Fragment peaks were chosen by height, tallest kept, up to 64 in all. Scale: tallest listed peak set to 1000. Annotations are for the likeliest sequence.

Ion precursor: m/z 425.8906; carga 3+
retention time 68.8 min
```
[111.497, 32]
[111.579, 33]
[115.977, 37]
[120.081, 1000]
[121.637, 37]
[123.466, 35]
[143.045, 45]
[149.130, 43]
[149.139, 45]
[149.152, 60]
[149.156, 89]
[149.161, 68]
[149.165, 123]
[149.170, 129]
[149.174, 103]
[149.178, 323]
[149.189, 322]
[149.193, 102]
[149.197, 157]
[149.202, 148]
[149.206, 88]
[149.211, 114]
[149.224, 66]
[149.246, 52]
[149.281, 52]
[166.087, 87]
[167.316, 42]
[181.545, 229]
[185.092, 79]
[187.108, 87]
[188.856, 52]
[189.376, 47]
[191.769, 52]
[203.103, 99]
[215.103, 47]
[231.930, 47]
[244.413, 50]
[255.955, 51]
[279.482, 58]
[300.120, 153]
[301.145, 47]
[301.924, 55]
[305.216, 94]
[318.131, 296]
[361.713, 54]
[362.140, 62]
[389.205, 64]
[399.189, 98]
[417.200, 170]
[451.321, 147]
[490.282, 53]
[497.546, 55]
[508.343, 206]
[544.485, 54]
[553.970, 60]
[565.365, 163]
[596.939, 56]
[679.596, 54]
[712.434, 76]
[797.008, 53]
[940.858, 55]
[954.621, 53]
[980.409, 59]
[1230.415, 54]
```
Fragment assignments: 120.08 immonium F; 185.09 b(2)-H2O+; 203.10 b(2)+; 300.12 b(3)-H2O+; 305.22 cleaved tag; 318.13 b(3)+; 362.14 internal-DVM(+15.99); 389.21 a(4)+; 399.19 b(4)-H2O+; 417.20 b(4)+; 451.32 y(1)+; 508.34 y(2)+; 565.37 y(3)+; 712.43 y(4)+
First choice: TTDVM(+15.99)FGGK(+304.21)
Conf.: very strong
Competing matches: n/a
Mods: oxidation on M5 and a TMTpro tag on K9; Chemical formula: C49[13C]7H91N11[15N]2O18S; Error: -0.1 ppm; Matched intensity: 41%; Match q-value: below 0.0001; From protein: S-adenosylhomocysteine hydrolase-like protein 1 (Ahcyl1, Q80SW1); Organism: Mus musculus; Stretches of unproven order: none

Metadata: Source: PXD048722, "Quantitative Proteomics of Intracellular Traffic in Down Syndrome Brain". The origin of the sample is Mus musculus. Sample conditions: strain: Ts65Dn x B6C3F1 offspring; material: cerebral cortex synaptic fraction; extract: Triton-insoluble synaptic fraction. Protein digestion was performed with trypsin. The data come from Orbitrap Fusion.